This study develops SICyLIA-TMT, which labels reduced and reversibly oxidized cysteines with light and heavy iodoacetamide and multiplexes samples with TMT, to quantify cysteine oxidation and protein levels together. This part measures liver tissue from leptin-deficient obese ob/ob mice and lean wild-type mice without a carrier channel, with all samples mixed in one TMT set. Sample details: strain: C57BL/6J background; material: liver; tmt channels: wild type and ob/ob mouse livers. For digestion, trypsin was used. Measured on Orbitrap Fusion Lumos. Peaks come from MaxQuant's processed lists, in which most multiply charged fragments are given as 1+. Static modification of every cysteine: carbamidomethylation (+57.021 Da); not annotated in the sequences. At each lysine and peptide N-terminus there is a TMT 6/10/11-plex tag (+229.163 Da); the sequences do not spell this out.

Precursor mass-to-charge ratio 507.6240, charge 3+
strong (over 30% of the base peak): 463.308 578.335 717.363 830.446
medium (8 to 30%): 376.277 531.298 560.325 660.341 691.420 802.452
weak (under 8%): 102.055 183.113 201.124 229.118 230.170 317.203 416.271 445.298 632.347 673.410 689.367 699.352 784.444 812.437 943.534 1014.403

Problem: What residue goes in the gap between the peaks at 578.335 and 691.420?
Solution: The spacing of 113.085 matches leucine or isoleucine (L/I), whose residue mass is 113.084.

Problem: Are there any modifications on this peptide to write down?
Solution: None.

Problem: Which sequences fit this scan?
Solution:
#1 SVDEGLLDSK	confident

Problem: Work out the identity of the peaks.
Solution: 102.055 -> Imm-E, 201.124 -> internal-LD-CO, 229.118 -> internal-LD, 230.170 -> tag ion, 317.203 -> b1, 376.277 -> y1, 416.271 -> b2, 445.298 -> y2-H2O, 463.308 -> y2, 531.298 -> b3, 560.325 -> y3-H2O, 578.335 -> y3, 632.347 -> a4, 660.341 -> b4, 673.410 -> y4-H2O, 689.367 -> a5, 691.420 -> y4, 699.352 -> b5-H2O, 717.363 -> b5, 802.452 -> a6, 812.437 -> b6-H2O, 830.446 -> b6, 943.534 -> b7

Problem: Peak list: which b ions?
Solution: b1, b2, b3, b4, b5, b6 and b7.

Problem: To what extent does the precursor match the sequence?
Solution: Compared with the calculated m/z (507.6239), the error amounts to +0.2 ppm.